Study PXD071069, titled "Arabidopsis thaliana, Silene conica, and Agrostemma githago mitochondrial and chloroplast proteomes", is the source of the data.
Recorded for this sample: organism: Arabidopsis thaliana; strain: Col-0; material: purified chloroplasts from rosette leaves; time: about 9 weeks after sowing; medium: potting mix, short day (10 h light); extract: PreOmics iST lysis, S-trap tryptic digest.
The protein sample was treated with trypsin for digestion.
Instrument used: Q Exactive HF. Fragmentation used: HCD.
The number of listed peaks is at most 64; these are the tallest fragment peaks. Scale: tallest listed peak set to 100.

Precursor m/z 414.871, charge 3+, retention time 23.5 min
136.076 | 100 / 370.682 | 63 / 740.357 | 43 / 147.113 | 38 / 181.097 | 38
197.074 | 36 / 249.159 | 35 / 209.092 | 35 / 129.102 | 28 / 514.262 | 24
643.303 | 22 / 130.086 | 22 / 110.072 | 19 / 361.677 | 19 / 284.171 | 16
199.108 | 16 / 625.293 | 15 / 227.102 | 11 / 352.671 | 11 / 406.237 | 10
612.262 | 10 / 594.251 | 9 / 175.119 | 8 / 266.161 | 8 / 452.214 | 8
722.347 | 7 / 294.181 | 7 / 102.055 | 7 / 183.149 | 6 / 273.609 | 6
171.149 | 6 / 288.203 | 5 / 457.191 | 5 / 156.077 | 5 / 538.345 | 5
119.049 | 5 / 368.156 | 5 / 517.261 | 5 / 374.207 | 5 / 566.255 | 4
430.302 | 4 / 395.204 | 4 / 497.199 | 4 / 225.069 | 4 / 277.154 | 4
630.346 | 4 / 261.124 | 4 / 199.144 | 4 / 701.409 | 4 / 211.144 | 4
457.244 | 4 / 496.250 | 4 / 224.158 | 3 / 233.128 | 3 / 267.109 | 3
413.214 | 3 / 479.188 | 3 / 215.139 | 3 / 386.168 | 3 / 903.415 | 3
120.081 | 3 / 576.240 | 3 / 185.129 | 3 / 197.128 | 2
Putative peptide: EPLYPETEHK [very high]
Molecular formula: C56H83N13O19 | Calculated mass: 1241.5928 Da | Backbone bonds with an ion: 8 of 9 | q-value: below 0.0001 | Residues whose order the peaks leave open: E1-P2
Assigned peaks: [(147.113, "y1"), (284.171, "y2"), (413.214, "y3"), (514.262, "y4"), (643.303, "y5"), (740.357, "y6"), (370.682, "y6^2"), (903.415, "y7"), (452.214, "y7^2"), (227.102, "b2"), (129.102, "y1-18"), (130.086, "y1-17"), (266.161, "y2-18"), (395.204, "y3-18"), (496.250, "y4-18"), (625.293, "y5-18"), (722.347, "y6-18"), (361.677, "y6-18^2"), (209.092, "b2-18"), (102.055, "a1"), (199.108, "a2"), (183.149, "int(PL-28)"), (211.144, "int(PL)"), (233.128, "int(YP-28)"), (249.159, "int(LY-28)"), (261.124, "int(YP)"), (267.109, "int(EH)"), (277.154, "int(LY)"), (368.156, "int(TEH)"), (374.207, "int(PLY)"), (457.191, "int(PETE)"), (497.199, "int(ETEH)"), (594.251, "int(PETEH)"), (110.072, "imm(H)"), (136.076, "imm(Y)")]